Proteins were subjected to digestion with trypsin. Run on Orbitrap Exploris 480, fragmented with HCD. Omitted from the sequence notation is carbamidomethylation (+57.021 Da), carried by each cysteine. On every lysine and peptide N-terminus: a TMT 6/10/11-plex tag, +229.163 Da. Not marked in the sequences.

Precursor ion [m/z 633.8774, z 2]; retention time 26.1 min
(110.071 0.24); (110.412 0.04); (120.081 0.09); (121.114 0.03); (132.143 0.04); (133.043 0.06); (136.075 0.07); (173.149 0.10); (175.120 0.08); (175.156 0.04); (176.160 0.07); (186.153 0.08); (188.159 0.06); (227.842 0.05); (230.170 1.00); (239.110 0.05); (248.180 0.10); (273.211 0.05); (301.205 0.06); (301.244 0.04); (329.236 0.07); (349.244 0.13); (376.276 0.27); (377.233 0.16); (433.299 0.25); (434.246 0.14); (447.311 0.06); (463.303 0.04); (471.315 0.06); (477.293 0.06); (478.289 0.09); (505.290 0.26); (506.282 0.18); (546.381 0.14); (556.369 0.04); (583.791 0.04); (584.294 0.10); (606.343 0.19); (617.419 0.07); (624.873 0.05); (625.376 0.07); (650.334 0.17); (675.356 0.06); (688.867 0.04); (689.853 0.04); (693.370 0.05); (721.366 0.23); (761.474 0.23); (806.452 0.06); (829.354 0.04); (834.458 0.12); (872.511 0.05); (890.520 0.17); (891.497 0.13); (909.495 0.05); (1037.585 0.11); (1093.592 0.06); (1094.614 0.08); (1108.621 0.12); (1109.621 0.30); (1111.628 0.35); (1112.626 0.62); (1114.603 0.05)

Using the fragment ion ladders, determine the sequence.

With m/z 633.8774 and charge 2+, the precursor has a neutral mass of 1265.740 Da.

y series read C-terminus first; origin at water plus a proton (19.018):
y1 376.276: +357.258 = K(+229.16)
y2 433.299: +57.023 = G
y3 546.381: +113.082 = L/I
y4 617.419: +71.038 = A
y6 761.474: +144.055 = maybe G + S; order not shown
y7 890.520: +129.046 = E
Going from the last y ion to the whole peptide (MH+): 376.23 = F with the terminal +229.16

The b series goes from the N-terminus, and its starting value is a proton (1.007):
b2 506.282: +505.275 = maybe E + F, after taking off the terminal +229.16; order not shown
b4 650.334: +144.052 = maybe G + S; order not shown
b5 721.366: +71.032 = A
b6 834.458: +113.092 = L/I
Last b ion to whole peptide (MH+, less water): 414.28 = maybe G + K(+229.16); order not shown

These singly charged ions give only part of the sequence: FE{144.052}ALGK. Read L as L or I.

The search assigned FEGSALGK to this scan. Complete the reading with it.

GS weighs 144.053, for the gap of 144.052.
Peptide mass: 1265.739 Da (calculated).

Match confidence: very high
Fragment annotation:
imm. F	120.081
tag ion	230.170
a1	349.244
y1	376.276
y2	433.299
a2	478.289
b2	506.282
y3	546.381
y4	617.419
prec-H2O++	624.873
prec-H2O++ M+1	625.376
b4	650.334
b5	721.366
y6	761.474
b6	834.458
y7-H2O	872.511
y7	890.520